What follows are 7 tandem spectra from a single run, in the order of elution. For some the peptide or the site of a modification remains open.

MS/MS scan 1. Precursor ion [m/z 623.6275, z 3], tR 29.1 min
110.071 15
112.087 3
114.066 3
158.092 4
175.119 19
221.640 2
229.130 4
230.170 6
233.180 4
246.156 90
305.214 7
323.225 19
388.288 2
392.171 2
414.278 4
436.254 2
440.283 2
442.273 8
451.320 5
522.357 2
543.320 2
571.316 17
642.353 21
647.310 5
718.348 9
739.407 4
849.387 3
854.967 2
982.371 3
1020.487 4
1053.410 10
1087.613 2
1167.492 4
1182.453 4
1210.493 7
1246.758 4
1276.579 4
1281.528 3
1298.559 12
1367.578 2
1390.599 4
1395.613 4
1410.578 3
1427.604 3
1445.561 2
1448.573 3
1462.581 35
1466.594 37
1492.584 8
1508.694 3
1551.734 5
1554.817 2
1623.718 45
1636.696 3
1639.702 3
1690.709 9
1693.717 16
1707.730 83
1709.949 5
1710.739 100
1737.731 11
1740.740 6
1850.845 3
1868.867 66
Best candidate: no confident match
Precursor neutral mass: 1867.861 Da

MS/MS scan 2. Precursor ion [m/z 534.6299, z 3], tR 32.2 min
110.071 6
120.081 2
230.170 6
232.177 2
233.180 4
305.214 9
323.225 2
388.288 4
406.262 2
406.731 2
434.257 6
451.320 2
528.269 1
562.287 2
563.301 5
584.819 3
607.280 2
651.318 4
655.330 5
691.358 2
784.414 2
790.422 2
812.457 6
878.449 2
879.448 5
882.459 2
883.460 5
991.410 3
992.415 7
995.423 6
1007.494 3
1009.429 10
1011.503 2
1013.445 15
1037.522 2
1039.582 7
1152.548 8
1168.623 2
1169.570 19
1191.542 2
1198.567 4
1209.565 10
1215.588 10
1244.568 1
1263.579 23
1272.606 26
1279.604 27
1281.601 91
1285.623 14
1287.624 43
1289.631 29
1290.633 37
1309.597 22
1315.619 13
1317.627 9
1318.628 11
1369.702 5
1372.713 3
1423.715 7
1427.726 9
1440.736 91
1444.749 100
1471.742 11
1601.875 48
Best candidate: not identified
Precursor neutral mass: 1600.868 Da

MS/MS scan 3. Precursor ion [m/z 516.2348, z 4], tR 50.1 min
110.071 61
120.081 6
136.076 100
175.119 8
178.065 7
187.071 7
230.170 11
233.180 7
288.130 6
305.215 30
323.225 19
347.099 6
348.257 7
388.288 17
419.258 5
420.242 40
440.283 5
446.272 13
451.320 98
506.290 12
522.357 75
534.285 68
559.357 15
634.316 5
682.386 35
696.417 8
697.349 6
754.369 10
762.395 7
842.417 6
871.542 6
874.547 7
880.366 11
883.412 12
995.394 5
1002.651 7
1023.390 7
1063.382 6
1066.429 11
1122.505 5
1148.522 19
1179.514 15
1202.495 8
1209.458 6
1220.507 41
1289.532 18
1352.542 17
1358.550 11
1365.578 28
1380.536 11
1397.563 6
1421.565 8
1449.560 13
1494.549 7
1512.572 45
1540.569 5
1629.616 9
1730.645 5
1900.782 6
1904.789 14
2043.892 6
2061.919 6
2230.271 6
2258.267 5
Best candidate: [+304.2071]-DNYGELADC[+57.0215]C[+57.0215]AK[+304.2071] with a calcium ion in place of two protons (+37.947 Da) (unlocalised) [90%]
Precursor neutral mass: 2060.910 Da
Annotated peaks: 136.076 (Imm-Y), 187.071 (int GE), 305.215 (whole tag), 420.242 (b1+), 451.320 (y1+), 506.290 (a2+), 522.357 (y2+), 534.285 (b2+), 682.386 (y3+), 697.349 (b3+), 754.369 (b4+), 842.417 (y4+), 883.412 (b5+), 995.394 (y5+), 1066.429 (y6+), 1179.514 (y7+), 1202.495 (b8-H2O+), 1220.507 (b8+), 1352.542 (a9+), 1365.578 (y9+), 1380.536 (b9+), 1512.572 (a10+), 1540.569 (b10+), 2061.919 (precursor+)

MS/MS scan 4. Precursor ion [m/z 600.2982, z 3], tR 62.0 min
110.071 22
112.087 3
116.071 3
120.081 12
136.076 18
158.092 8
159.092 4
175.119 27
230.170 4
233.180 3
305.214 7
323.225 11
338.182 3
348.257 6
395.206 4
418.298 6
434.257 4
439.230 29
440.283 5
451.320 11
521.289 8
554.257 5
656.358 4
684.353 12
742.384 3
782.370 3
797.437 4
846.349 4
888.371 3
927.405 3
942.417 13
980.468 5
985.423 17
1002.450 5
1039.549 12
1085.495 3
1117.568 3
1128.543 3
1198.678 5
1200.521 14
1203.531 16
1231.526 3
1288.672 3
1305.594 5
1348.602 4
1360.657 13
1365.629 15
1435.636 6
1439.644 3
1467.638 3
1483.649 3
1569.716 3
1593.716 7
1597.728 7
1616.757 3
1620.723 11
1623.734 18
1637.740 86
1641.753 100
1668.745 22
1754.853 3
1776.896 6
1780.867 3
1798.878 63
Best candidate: [+304.2071]-ESYIPTVEDTYR and a sodium ion in place of a proton (+21.982 Da), position not fixed by the fragments [90%]
Precursor neutral mass: 1797.873 Da
Annotated peaks: 112.087 (Imm-R-NH3), 136.076 (Imm-Y), 158.092 (y1-NH3+), 175.119 (y1+), 305.214 (whole tag), 338.182 (y2+), 434.257 (b1+), 439.230 (y3+), 521.289 (b2+), 554.257 (y4+), 656.358 (a3+), 684.353 (b3+), 797.437 (b4+), 888.371 (y7-NH3+), 985.423 (y8-NH3+), 1002.450 (y8+), 1348.602 (y11-NH3+), 1360.657 (b9+), 1365.629 (y11+), 1798.878 (precursor+)

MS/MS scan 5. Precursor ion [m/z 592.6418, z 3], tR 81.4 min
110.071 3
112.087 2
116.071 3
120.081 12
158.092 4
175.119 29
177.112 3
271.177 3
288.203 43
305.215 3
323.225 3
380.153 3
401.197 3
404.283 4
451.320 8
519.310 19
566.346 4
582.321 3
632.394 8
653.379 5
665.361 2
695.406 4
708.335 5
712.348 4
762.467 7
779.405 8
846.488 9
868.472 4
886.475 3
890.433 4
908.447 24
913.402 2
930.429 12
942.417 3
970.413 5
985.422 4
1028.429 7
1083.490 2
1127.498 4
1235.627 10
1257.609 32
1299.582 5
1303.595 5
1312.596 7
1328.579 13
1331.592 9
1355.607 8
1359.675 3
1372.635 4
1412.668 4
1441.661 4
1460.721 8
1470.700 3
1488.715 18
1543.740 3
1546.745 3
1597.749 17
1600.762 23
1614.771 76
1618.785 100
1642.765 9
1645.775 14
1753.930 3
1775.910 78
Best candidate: [+304.2071]-VDLVDENFTELR and a sodium ion in place of a proton (+21.982 Da), position not fixed by the fragments [90%]
Precursor neutral mass: 1774.904 Da
Annotated peaks: 112.087 (Imm-R-NH3), 120.081 (Imm-F), 158.092 (y1-NH3+), 175.119 (y1+), 271.177 (y2-NH3+), 288.203 (y2+), 305.215 (whole tag), 404.283 (b1+), 519.310 (b2+), 632.394 (b3+), 665.361 (y5+), 779.405 (y6+), 868.472 (b5+), 890.433 (y7-H2O+), 908.447 (y7+), 1028.429 (y8-NH3+), 1127.498 (y9-NH3+), 1257.609 (y10+), 1355.607 (y11-NH3+), 1359.675 (b9+), 1372.635 (y11+), 1460.721 (a10+), 1470.700 (b10-H2O+), 1488.715 (b10+), 1775.910 (precursor+)

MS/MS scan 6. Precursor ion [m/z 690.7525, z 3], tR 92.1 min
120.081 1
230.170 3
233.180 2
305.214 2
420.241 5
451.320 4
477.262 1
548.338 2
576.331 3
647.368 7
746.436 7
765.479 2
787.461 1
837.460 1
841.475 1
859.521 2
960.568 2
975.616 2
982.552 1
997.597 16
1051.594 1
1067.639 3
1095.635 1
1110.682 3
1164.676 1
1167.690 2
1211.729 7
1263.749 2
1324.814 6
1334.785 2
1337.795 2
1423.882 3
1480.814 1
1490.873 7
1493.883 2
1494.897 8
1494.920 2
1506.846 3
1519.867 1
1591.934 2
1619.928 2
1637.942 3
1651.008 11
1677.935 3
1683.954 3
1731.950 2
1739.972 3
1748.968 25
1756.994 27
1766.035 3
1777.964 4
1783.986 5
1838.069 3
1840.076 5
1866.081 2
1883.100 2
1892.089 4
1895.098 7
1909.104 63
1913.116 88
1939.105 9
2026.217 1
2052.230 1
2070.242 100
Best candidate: unassigned
Precursor neutral mass: 2069.236 Da

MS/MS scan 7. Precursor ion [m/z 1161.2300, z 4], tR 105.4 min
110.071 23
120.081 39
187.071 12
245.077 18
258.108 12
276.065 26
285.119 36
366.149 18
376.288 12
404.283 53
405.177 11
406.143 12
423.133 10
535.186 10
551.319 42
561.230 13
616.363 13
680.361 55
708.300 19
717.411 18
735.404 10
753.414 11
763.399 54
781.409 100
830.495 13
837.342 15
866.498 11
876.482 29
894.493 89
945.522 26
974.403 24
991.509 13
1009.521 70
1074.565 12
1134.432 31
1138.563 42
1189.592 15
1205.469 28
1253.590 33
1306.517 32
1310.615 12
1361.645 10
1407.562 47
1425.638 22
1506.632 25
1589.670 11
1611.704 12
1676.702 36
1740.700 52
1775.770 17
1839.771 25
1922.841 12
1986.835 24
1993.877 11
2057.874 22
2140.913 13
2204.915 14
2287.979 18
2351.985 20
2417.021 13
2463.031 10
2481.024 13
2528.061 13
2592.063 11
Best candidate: [+304.2071]-VM[+15.9949]ETLDEDGDGEC[+57.0215]DFQEFMAFVSM[+31.9898]VTTAC[+57.0215]HEFFEHE [50%]; alternatively [+304.2071]-VM[+15.9949]ETLDEDGDGEC[+57.0215]DFQEFM[+31.9898]AFVSMVTTAC[+57.0215]HEFFEHE [30%]
Precursor neutral mass: 4640.891 Da
Annotated peaks for the leading candidate: 110.071 (Imm-H), 120.081 (Imm-F), 187.071 (int GE), 245.077 (int DE), 258.108 (int QE), 276.065 (int C[+57.0215]D), 285.119 (y2+), 376.288 (a1+), 404.283 (b1+), 405.177 (int FQE), 423.133 (int C[+57.0215]DF), 551.319 (b2+), 561.230 (y4+), 616.363 (b3-CH4SO+), 680.361 (b3+), 708.300 (y5+), 717.411 (b4-CH4SO+), 753.414 (a4+), 763.399 (b4-H2O+), 781.409 (b4+), 830.495 (b5-CH4SO+), 837.342 (y6+), 866.498 (a5+), 876.482 (b5-H2O+), 894.493 (b5+), 945.522 (b6-CH4SO+), 974.403 (y7+), 991.509 (b6-H2O+), 1009.521 (b6+), 1074.565 (b7-CH4SO+), 1134.432 (y8+), 1138.563 (b7+), 1189.592 (b8-CH4SO+), 1205.469 (y9+), 1253.590 (b8+), 1306.517 (y10+), 1310.615 (b9+), 1361.645 (b10-CH4SO+), 1407.562 (y11+), 1425.638 (b10+), 1506.632 (y12+), 1611.704 (b12+), 2204.915 (y18+), 2351.985 (y19+), 2463.031 (y20-H2O+), 2481.024 (y20+), 2592.063 (y21-NH3+)

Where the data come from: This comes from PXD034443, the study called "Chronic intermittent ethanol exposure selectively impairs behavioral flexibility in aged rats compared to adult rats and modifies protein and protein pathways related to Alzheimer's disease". Sample from Rattus norvegicus. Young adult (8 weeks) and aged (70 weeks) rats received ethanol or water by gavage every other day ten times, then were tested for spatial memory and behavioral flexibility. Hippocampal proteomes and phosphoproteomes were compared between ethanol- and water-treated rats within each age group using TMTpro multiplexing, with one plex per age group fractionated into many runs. Sample conditions: material: hippocampus; time: aged (70 weeks old at start); tmt mix: ethanol gavage and water gavage rats; fraction: 15. Enzyme used for proteolysis: trypsin. Instrument of acquisition: Q Exactive HF.